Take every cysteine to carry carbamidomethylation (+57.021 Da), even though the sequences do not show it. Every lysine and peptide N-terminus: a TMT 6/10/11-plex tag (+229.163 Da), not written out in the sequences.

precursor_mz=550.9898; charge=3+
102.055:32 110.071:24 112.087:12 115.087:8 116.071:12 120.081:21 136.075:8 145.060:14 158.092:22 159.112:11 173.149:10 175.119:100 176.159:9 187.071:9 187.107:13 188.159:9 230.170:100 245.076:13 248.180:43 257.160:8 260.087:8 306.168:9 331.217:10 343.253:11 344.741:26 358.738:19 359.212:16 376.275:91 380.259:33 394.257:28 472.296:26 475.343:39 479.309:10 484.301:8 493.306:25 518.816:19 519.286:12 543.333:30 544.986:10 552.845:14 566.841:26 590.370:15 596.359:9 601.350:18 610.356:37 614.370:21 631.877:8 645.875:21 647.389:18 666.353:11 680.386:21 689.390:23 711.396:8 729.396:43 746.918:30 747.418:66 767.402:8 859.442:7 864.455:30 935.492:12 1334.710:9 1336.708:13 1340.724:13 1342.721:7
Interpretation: EKAPTFSASVR
Assignment confidence: 0.99
Modified residues: only the fixed ones; Precursor error: -1.9 ppm; Backbone bonds with an ion: 10 of 10; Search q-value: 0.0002; Species: Mus musculus
Peak identities:
- tag ion, 230.170
- y1, 175.119
- b7(2+), 610.356
- imm E, 102.055
- y8, 864.455
- b3(2+), 394.257
- b6(2+), 566.841
- b5(2+), 493.306
- b9(2+), 689.390
- y1-NH3, 158.092
- b8(2+), 645.875
- b9-H2O(2+), 680.386
- imm F, 120.081
- b2(2+), 358.738
- b7-H2O(2+), 601.350
- b1, 359.212
- y9, 935.492
- y5, 519.286
- imm R-NH3, 112.087
- y6, 666.353
- parent-H2O(3+), 544.986
- a1, 331.217
- y7, 767.402
- b5-H2O(2+), 484.301
- y2-NH3, 257.160

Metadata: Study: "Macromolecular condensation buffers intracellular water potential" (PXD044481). This sample is of Mus musculus origin. Recorded for this sample: material: primary lung fibroblasts; tmt channels: control, hypoosmotic, hyperosmotic, low temperature, high temperature (duplicates) mixed in one run. enzyme=trypsin. These are HCD spectra acquired on Q Exactive.